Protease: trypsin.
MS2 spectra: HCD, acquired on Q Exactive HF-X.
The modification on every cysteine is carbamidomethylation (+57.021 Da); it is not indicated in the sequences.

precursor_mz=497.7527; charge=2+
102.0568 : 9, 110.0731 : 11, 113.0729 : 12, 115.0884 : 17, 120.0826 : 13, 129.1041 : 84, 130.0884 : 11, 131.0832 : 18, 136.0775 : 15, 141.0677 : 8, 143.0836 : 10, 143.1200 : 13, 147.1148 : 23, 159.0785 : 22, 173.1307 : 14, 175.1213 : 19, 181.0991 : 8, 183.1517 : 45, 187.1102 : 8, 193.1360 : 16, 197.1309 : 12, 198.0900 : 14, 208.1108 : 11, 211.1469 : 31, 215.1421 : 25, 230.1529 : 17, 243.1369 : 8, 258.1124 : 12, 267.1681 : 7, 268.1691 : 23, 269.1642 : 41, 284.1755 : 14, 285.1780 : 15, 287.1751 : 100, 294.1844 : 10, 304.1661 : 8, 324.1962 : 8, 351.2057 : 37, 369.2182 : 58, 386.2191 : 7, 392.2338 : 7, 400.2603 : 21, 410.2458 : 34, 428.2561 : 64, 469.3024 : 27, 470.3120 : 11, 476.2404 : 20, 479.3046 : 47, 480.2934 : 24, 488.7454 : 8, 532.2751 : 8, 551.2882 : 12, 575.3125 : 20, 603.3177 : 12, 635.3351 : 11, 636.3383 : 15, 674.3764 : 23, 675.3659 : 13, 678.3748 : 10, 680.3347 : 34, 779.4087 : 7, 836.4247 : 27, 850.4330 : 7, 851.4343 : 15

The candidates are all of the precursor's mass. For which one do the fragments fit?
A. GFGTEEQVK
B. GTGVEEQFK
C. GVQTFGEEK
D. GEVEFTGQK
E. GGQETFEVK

B.

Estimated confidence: almost certain, 99%
Marked peaks:
147.1148,y1
294.1844,y2
551.2882,y4
680.3347,y5
779.4087,y6
836.4247,y7
159.0785,b2
129.1041,y1-18
130.0884,y1-17
141.0677,b2-18
198.0900,b3-18
131.0832,a2
488.7454,p-18^2
102.0568,immonium E
120.0826,immonium F